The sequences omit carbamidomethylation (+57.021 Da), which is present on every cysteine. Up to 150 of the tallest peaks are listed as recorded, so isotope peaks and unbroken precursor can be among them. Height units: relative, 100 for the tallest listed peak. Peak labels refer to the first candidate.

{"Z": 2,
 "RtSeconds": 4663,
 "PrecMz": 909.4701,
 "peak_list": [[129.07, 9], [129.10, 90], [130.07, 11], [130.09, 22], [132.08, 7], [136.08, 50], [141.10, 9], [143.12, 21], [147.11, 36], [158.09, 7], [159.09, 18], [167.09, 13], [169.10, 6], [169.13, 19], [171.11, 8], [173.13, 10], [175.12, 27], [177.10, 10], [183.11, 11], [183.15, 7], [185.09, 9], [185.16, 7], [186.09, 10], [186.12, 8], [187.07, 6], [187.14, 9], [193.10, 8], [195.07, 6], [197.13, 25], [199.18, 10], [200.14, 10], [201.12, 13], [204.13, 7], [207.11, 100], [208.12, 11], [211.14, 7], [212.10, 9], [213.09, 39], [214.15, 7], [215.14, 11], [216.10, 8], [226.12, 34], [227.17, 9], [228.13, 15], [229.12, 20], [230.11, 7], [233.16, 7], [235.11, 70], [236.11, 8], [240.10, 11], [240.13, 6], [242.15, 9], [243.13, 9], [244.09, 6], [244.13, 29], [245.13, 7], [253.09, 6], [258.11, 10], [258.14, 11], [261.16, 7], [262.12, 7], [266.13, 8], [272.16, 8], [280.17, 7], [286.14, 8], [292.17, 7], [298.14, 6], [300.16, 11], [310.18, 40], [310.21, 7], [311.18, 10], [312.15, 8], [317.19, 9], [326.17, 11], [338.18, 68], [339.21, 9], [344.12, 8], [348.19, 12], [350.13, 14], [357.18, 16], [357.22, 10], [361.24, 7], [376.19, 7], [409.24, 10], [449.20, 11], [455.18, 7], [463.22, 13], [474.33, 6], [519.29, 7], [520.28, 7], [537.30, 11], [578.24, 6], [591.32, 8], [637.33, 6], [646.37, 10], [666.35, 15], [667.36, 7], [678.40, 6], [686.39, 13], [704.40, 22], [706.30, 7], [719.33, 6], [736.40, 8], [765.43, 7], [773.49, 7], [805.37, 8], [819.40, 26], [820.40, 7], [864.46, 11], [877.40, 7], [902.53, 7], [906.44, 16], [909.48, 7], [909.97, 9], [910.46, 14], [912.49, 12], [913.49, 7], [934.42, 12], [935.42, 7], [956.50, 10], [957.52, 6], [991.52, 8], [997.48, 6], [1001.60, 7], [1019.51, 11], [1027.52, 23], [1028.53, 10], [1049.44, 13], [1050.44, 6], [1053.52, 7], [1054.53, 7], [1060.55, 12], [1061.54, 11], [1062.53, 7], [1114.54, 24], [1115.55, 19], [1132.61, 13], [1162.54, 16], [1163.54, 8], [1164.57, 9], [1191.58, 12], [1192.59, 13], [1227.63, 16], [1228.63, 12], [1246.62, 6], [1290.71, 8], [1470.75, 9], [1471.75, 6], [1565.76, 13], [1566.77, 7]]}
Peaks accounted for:
129.10: y1-H2O
130.09: y1-NH3
136.08: immonium Y
147.11: y1
207.11: a2
208.12: a2 isotope
235.11: b2
236.11: b2 isotope
292.17: y2-H2O
310.18: y2
348.19: b3
350.13: internal SDF
357.18: internal VEQ
357.22: internal IDK
376.19: internal FID
409.24: y3
449.20: internal SDFV
463.22: b4
519.29: y4-H2O
520.28: y4-NH3
537.30: y4
591.32: b5
666.35: y5
667.36: y5 isotope
686.39: b6-H2O
704.40: b6
765.43: y6
906.44: b8
912.49: y7
913.49: y7 isotope
1027.52: y8
1028.53: y8 isotope
1053.52: b9
1054.53: b9 isotope
1114.54: y9
1115.55: y9 isotope
1227.63: y10
1228.63: y10 isotope
1470.75: y12
1471.75: y12 isotope
Top hit: SFIDKLSDFVEQVYK
Estimated confidence: very strong
Modifications: none; Formula: C85H128N18O26; Error: +0.5 ppm; Matched intensity: 40%; Cleavages seen: 13 of 14; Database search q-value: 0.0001; Protein: Hydrogenase-2 large chain (hybC, P0ACE1); Measured neutral mass: 1816.926 Da

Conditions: The sample was taken from Escherichia coli. Digestion: trypsin. Setup: Q Exactive, HCD.